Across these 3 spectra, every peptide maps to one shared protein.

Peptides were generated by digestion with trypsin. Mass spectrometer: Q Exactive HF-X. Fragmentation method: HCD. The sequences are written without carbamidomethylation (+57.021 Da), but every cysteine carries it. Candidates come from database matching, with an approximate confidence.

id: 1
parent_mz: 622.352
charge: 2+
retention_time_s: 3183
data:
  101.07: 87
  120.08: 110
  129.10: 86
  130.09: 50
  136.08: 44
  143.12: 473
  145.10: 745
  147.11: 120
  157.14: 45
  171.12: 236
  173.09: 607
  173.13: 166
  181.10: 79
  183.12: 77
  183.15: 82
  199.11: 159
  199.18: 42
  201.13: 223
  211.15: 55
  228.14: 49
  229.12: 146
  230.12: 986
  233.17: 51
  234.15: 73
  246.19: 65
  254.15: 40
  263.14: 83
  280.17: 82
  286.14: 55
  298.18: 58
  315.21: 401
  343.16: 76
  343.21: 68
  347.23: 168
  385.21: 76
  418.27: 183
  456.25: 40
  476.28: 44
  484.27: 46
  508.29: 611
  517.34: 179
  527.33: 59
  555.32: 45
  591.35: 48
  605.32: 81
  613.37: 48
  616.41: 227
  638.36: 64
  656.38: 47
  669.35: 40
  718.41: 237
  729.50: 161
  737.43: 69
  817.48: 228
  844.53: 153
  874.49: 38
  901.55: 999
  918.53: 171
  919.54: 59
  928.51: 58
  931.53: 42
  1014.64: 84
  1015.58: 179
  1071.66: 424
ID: LDPTVLEEISK
ID confidence: confident
Fragment matches: 129.10 y1-H2O, 130.09 y1-NH3, 147.11 y1, 201.13 a2, 229.12 b2, 234.15 y2, 298.18 a3, 347.23 y3, 476.28 y4, 508.29 y9^2+, 605.32 y5, 669.35 internal-PTVLEE, 718.41 y6, 817.48 y7, 918.53 y8, 1015.58 y9
Another precursor seems to contribute: TAGIGDIVVATVK, 2+, precursor 622.38. Ions: 173.09 b2, 230.12 b3, 246.19 y2, 418.27 y4, 517.34 y5, 616.41 y6, 729.50 y7, 844.53 y8, 901.55 y9, 1014.64 y10, 1071.66 y11

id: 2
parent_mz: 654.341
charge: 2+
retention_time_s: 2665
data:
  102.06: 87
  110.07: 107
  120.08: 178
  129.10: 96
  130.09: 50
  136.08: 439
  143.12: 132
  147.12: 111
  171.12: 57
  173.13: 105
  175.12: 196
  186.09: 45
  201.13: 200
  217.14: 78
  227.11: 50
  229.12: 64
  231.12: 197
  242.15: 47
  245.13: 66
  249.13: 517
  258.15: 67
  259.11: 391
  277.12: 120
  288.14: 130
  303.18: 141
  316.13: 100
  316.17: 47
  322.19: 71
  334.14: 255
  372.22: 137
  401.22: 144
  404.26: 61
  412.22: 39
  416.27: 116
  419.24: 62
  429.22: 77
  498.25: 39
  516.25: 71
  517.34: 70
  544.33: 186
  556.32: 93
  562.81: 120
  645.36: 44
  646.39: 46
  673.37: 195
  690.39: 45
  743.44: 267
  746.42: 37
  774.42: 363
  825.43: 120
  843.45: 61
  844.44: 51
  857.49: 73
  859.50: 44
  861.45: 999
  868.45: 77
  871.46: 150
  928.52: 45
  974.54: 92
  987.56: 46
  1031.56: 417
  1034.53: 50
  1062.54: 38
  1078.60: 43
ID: EFGLSTEQLQR
ID confidence: confident
Fragment matches: 102.06 a1, 120.08 F immonium, 143.12 internal-GL-CO, 171.12 internal-GL, 173.13 internal-LS-CO, 175.12 y1, 201.13 internal-LS, 242.15 internal-QL, 249.13 a2, 258.15 internal-GLS, 259.11 b2-H2O, 277.12 b2, 303.18 y2, 316.13 b3-H2O, 334.14 b3, 416.27 y3, 429.22 b4-H2O, 516.25 b5-H2O, 544.33 y4, 673.37 y5, 774.42 y6, 843.45 y7-H2O, 844.44 y7-NH3, 861.45 y7, 974.54 y8, 1031.56 y9

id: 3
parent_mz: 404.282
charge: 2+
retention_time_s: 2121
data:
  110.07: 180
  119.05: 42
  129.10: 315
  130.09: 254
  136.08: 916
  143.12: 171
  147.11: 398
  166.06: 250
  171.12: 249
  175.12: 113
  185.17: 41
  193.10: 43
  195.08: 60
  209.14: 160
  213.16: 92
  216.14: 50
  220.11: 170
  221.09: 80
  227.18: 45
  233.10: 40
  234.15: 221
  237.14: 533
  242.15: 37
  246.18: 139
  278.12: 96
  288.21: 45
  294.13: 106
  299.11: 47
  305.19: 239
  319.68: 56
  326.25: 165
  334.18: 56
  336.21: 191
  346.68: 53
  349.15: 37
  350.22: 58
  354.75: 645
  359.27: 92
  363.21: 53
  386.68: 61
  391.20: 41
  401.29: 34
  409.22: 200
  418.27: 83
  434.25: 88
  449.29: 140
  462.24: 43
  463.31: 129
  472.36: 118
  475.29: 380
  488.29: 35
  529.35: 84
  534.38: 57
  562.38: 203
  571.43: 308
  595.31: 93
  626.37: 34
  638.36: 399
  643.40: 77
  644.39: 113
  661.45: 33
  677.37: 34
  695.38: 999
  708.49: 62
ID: VHVILVK
ID confidence: confident
Fragment matches: 110.07 H immonium, 129.10 y1-H2O, 130.09 y1-NH3, 147.11 y1, 209.14 a2, 237.14 b2, 246.18 y2, 326.25 internal-VIL, 336.21 b3, 350.22 internal-HVI, 354.75 y6^2+, 359.27 y3, 449.29 b4, 463.31 internal-HVIL, 472.36 y4, 534.38 a5, 562.38 b5, 571.43 y5, 661.45 b6, 708.49 y6

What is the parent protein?
Lipid II isoglutaminyl synthase (glutamine-hydrolyzing) subunit MurT (murT, A0A1D2LSK5, Brochothrix thermosphacta).

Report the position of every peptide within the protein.
LDPTVLEEISK (37-47), EFGLSTEQLQR (285-295), VHVILVK (317-323).

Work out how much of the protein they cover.
Sequence coverage is 6% (29 of 448 residues).